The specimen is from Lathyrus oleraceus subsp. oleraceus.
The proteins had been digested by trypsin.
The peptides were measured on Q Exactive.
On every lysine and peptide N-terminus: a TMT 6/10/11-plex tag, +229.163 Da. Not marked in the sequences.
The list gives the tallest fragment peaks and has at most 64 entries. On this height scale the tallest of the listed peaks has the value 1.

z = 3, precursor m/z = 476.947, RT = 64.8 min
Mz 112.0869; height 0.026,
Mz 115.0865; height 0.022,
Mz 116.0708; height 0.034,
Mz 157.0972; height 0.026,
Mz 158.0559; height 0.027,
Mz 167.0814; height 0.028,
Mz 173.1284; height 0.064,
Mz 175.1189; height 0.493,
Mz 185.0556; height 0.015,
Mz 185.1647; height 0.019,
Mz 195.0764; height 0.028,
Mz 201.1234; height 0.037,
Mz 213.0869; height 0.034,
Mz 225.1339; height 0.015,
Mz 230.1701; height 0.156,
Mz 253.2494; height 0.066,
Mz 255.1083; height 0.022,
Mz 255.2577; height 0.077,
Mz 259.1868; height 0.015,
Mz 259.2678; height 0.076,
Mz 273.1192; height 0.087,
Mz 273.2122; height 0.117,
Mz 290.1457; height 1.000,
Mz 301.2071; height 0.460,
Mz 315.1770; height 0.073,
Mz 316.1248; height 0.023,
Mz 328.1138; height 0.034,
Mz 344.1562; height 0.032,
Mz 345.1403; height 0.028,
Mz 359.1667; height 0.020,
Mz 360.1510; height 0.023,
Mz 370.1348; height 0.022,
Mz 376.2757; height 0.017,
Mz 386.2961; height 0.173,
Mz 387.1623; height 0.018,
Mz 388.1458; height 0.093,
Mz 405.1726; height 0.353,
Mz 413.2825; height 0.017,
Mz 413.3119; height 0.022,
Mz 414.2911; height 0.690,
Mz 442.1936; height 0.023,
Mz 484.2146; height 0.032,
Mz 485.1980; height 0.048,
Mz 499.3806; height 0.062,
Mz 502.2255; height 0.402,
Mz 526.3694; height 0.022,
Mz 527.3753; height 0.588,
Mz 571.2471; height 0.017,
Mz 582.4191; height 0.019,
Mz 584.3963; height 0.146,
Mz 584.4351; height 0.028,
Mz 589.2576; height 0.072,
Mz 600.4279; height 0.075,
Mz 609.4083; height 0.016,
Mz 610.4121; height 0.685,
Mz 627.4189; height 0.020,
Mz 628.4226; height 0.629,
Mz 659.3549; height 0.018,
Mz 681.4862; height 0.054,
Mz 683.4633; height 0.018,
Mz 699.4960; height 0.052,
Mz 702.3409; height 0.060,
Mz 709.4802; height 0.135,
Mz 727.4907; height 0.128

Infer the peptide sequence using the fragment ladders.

The precursor at m/z 476.947 with charge 3+ has a neutral mass of 1427.819 Da.

Here is the y series, read from the C-terminus and starting from water plus a proton (19.018):
y1 175.1189: +156.1011 = R
y2 290.1457: +115.0268 = D
y3 405.1726: +115.0269 = perhaps D
y4 502.2255: +97.0529 = P
y5 589.2576: +87.0321 = S
y6 702.3409: +113.0833 = L/I
From the last y ion to the intact peptide (MH+): 726.49 = an unresolved gap

For the b series, read from the N-terminus and start from a proton (1.007):
b1 301.2071: +300.1998 = A with the terminal +229.16
b2 414.2911: +113.0840 = L/I
b3 527.3753: +113.0842 = L/I
b4 628.4226: +101.0473 = T
b5 727.4907: +99.0681 = V

Combined: ALLTVLSP[gap 115.0269]DR. These steps give only the mass of each gap. Leu and Ile weigh the same, so both are written L.

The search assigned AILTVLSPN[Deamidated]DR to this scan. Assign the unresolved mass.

115.0269: N[Deamidated], 115.027 by calculation
Peptide mass: 1427.819 Da (calculated).

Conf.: confident, 99%
Peak identities:
immonium R-NH3 112.0869
int TV-CO 173.1284
y1 175.1189
int TV 201.1234
int PN[Deamidated] 213.0869
intact tag 230.1701
y2-NH3 273.1192
a1 273.2122
y2 290.1457
b1 301.2071
int PN[Deamidated]D 328.1138
a2 386.2961
y3-H2O 387.1623
y3-NH3 388.1458
y3 405.1726
b2 414.2911
y4-H2O 484.2146
y4-NH3 485.1980
a3 499.3806
y4 502.2255
b3 527.3753
y5-H2O 571.2471
y5 589.2576
a4 600.4279
b4-H2O 610.4121
b4 628.4226
a5 699.4960
y6 702.3409
b5-H2O 709.4802
b5 727.4907